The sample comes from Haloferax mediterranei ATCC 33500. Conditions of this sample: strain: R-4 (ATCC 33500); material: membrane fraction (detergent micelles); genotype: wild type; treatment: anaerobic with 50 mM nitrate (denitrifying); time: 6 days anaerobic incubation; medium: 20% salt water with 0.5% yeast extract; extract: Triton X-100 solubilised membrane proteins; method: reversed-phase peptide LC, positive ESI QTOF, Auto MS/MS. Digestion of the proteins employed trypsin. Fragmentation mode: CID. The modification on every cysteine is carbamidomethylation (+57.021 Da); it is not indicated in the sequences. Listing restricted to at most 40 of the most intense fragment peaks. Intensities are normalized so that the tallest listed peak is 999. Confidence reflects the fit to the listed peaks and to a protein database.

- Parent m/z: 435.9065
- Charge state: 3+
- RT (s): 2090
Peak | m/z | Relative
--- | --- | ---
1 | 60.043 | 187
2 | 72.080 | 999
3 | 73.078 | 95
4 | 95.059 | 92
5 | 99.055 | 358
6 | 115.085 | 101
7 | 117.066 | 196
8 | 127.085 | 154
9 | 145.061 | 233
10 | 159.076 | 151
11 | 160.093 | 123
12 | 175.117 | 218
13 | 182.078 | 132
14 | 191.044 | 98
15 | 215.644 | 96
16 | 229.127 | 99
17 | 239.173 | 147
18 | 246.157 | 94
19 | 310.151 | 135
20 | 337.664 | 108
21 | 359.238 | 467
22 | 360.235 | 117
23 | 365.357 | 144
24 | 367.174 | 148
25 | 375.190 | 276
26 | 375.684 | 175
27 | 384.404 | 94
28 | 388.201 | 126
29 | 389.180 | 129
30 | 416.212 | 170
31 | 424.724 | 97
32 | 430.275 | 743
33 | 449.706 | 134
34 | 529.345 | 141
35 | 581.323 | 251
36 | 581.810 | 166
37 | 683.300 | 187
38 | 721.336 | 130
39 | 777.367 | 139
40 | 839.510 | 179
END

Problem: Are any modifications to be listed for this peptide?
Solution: None to report.

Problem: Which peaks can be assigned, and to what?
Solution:
175.117 y1 +R
246.157 y2 +A
359.238 y3 +L
430.275 y4 +A
215.644 y4^2
529.345 y5 +V
839.510 y8 +PNV
581.323 y11^2 +ANH
145.061 b2 +GS
777.367 b8
389.180 b8^2
229.127 y2-NH3
117.066 a2
159.076 internal-SA
60.043 imm. S
72.080 imm. V

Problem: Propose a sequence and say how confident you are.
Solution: GSANHPNVVALAR 0.99

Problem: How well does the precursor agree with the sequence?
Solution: The error is +2.1 ppm, given a calculated m/z of 435.9056.

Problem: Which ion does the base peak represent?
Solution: At m/z 72.080: imm. V, corresponding to the immonium ion of valine.

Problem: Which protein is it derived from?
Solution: Endoglucanase (celM, I3R887), residues 261 to 273.

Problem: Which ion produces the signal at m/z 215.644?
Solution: Identity of m/z 215.644: y4^2 - the last 4 residues (ALAR), charge 2+.